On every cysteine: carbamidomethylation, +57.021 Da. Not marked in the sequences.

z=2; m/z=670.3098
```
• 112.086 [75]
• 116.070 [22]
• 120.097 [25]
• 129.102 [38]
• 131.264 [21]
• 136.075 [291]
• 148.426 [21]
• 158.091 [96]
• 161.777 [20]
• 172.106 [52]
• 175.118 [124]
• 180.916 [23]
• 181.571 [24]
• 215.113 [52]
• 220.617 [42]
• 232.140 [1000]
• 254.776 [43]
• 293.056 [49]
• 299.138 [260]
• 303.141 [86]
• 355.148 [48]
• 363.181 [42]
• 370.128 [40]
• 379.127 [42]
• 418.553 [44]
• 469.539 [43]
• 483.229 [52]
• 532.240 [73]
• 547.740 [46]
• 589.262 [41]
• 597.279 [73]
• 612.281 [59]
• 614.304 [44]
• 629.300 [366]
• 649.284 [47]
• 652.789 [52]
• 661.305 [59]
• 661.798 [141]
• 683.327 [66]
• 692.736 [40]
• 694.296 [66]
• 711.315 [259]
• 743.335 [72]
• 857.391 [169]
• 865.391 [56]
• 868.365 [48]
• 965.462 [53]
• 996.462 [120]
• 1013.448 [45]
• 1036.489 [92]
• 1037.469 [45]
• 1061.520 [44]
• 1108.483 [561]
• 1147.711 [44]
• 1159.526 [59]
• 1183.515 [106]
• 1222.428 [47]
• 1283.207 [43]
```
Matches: {"YYRNNPGQDGR": "99%"}
Modifications: none; Formula: C56H82N20O19; Error: -1.1 ppm; Bond coverage: 7 of 10; Observed mass: 1338.605 Da; Residues the ladder does not order: Y1-R3, Q8-D9
Peaks accounted for: 175.12 y1+, 232.14 y2+, 532.24 y5+, 629.30 y6+, 743.34 y7+, 857.39 y8+, 483.23 b3+, 597.28 b4+, 711.32 b5+, 865.39 b7+, 1108.48 b9+, 158.09 y1-NH3+, 215.11 y2-NH3+, 612.28 y6-NH3+, 996.46 y9-NH3+, 1159.53 y10-NH3+, 694.30 b5-NH3+, 299.14 a2+, 683.33 a5+, 661.31 prec-H2O++, 661.80 prec-NH3++, 112.09 imm. R-NH3, 136.08 imm. Y

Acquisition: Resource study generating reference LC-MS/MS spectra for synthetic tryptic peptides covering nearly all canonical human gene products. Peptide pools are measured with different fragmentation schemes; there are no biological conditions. Experimental condition: run type: standard. The method of fragmentation was HCD. Origin: chemical peptide synthesis.